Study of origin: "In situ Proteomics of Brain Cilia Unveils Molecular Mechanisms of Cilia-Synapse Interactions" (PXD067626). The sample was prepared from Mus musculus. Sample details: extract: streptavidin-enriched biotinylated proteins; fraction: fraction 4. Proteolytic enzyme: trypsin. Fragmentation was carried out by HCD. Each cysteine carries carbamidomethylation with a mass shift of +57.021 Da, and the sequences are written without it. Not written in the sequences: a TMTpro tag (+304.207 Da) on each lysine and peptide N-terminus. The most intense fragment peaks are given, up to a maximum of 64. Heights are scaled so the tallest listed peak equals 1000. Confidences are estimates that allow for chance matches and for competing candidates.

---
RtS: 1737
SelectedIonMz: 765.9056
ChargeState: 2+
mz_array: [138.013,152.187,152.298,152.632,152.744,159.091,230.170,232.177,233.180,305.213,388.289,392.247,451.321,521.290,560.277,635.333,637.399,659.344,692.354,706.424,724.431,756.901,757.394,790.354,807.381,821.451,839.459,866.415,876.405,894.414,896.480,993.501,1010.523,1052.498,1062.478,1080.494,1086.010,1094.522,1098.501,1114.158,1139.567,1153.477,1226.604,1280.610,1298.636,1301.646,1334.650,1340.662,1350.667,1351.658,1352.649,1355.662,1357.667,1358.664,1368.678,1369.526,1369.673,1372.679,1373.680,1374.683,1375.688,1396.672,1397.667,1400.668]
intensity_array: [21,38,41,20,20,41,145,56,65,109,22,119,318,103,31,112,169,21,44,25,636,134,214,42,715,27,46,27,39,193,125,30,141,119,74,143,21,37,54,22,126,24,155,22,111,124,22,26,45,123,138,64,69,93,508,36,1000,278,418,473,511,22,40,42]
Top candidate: SENGDSWK
How sure: 99%
PTMs: only the fixed ones
Chemical formula: C54[13C]14H105N13[15N]4O22
Matched intensity: 44%
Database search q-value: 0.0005
Taxon: Mus musculus
Neutral mass: 1529.797 Da
Order not shown by the fragments: none
Fragment matches: 451.321 y(1), 637.399 y(2), 724.431 y(3), 839.459 y(4), 896.480 y(5), 1010.523 y(6), 1139.567 y(7), 392.247 b(1), 521.290 b(2), 635.333 b(3), 692.354 b(4), 807.381 b(5), 894.414 b(6), 1080.494 b(7), 706.424 y(3)-H2O, 821.451 y(4)-H2O, 993.501 y(6)-NH3, 790.354 b(5)-NH3, 876.405 b(6)-H2O, 1062.478 b(7)-H2O, 866.415 a(6), 1052.498 a(7), 756.901 parent-H2O^2+, 757.394 parent-NH3^2+, 159.091 W immonium, 305.213 whole tag